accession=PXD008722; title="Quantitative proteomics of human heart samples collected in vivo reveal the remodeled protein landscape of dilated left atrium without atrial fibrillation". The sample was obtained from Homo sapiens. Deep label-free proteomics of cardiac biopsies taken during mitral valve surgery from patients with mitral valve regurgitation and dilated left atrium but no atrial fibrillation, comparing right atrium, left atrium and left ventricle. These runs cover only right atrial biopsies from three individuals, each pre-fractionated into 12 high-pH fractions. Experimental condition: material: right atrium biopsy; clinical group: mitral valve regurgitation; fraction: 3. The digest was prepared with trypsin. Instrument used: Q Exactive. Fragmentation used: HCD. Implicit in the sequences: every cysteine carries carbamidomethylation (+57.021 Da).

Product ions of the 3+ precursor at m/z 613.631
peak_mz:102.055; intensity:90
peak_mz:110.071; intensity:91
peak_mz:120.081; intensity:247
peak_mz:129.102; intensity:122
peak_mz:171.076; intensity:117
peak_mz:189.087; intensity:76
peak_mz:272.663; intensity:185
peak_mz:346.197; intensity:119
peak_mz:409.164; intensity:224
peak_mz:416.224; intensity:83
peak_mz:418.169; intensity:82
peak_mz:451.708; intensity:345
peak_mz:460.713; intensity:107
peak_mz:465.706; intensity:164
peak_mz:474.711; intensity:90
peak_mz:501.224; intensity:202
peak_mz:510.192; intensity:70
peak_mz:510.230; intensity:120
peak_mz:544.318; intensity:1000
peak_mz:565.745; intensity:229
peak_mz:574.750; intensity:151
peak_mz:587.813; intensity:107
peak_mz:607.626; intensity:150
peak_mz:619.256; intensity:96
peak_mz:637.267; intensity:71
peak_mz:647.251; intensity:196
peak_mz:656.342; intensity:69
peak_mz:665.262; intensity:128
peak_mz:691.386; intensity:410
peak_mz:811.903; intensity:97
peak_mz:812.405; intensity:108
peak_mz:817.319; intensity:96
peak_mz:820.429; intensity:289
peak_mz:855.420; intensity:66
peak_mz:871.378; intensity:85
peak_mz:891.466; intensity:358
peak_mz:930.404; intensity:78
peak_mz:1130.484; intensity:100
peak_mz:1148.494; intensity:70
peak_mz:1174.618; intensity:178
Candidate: ESSSHHP[Oxidation]GIAEFPSRGK
Assignment confidence: 0.75
What each peak is:
peak_mz:102.055; intensity:90; annotation:a1
peak_mz:110.071; intensity:91; annotation:H immonium
peak_mz:120.081; intensity:247; annotation:F immonium
peak_mz:129.102; intensity:122; annotation:y1-18
peak_mz:171.076; intensity:117; annotation:P[Oxidation]G internal
peak_mz:189.087; intensity:76; annotation:a2
peak_mz:272.663; intensity:185; annotation:y5^2+
peak_mz:346.197; intensity:119; annotation:y6^2+
peak_mz:409.164; intensity:224; annotation:b8-18^2+
peak_mz:416.224; intensity:83; annotation:?
peak_mz:418.169; intensity:82; annotation:b8^2+
peak_mz:451.708; intensity:345; annotation:?
peak_mz:460.713; intensity:107; annotation:?
peak_mz:465.706; intensity:164; annotation:b9-18^2+
peak_mz:474.711; intensity:90; annotation:b9^2+
peak_mz:501.224; intensity:202; annotation:b10-18^2+
peak_mz:510.192; intensity:70; annotation:b5-18
peak_mz:510.230; intensity:120; annotation:b10^2+
peak_mz:544.318; intensity:1000; annotation:y5
peak_mz:565.745; intensity:229; annotation:b11-18^2+
peak_mz:574.750; intensity:151; annotation:b11^2+
peak_mz:587.813; intensity:107; annotation:y11^2+
peak_mz:607.626; intensity:150; annotation:precursor-18^3+
peak_mz:619.256; intensity:96; annotation:?
peak_mz:637.267; intensity:71; annotation:a6
peak_mz:647.251; intensity:196; annotation:b6-18
peak_mz:656.342; intensity:69; annotation:y12^2+
peak_mz:665.262; intensity:128; annotation:b6
peak_mz:691.386; intensity:410; annotation:y6
peak_mz:811.903; intensity:97; annotation:y15^2+
peak_mz:812.405; intensity:108; annotation:y15^2+ isotope
peak_mz:817.319; intensity:96; annotation:b8-18
peak_mz:820.429; intensity:289; annotation:y7
peak_mz:855.420; intensity:66; annotation:y16^2+
peak_mz:871.378; intensity:85; annotation:?
peak_mz:891.466; intensity:358; annotation:y8
peak_mz:930.404; intensity:78; annotation:b9-18
peak_mz:1130.484; intensity:100; annotation:b11-18
peak_mz:1148.494; intensity:70; annotation:b11
peak_mz:1174.618; intensity:178; annotation:y11